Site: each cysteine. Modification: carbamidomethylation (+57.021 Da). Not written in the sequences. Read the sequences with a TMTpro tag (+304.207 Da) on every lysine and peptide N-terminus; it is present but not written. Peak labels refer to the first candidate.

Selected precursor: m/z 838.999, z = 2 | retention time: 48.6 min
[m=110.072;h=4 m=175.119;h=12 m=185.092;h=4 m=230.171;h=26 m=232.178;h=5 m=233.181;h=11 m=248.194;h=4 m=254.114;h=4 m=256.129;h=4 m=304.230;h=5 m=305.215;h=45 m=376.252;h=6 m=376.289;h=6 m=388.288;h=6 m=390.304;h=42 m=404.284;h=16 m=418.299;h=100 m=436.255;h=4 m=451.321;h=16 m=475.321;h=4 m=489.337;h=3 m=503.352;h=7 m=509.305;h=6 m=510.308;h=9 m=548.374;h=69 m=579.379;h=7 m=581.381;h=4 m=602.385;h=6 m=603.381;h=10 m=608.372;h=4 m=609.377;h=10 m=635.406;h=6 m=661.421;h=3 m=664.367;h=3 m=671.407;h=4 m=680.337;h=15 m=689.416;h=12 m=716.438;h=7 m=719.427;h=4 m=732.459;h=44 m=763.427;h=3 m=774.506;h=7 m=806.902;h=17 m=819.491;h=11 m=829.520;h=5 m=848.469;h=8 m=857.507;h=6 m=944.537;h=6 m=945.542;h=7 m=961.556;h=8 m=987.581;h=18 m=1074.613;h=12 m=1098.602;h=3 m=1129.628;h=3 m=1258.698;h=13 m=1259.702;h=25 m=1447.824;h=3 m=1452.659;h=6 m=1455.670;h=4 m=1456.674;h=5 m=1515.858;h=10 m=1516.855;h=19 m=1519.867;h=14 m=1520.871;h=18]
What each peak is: y1 +K 451.32, y2 +Q 579.38, y3 +H 716.44, y4 +L 829.52, b1 +A 376.25, b2 +L 489.34, b4 +TE 719.43, b5 +E 848.47, b6 +L 961.56, H immonium 110.07, whole tag 305.22
Sequence: ALTEELHQK
Confidence: fairly confident, 90%
Modified residues: only the fixed ones
Elemental formula: C62[13C]14H127N15[15N]4O22
Theoretical neutral mass: 1675.9754 Da
Intensity explained: 14%
Protein's organism: Homo sapiens
Probable co-eluting peptide: LPSSPASPSPK (2+), giving y2 548.37, b3 602.39, y3 635.41, b4 689.42, y4 732.46, y5 819.49, b6 857.51, b7 944.54, y7 987.58, y8 1074.61, y10 1258.70

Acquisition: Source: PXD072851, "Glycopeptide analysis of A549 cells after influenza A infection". Host proteins cross-linked to influenza A haemagglutinin were knocked down by siRNA in A549 cells, and the effect on the host proteome and on haemagglutinin glycosylation after infection was measured. Full proteome and glycopeptide-enriched samples were TMT-labelled, pooled and pre-fractionated before LC-MS/MS; these runs are full-proteome fractions of one TMT set. Recorded for this sample: organism: Homo sapiens; influenza A virus; strain: A549; material: cells; fraction: F13. The digesting enzyme was trypsin. Precursors were fragmented using HCD.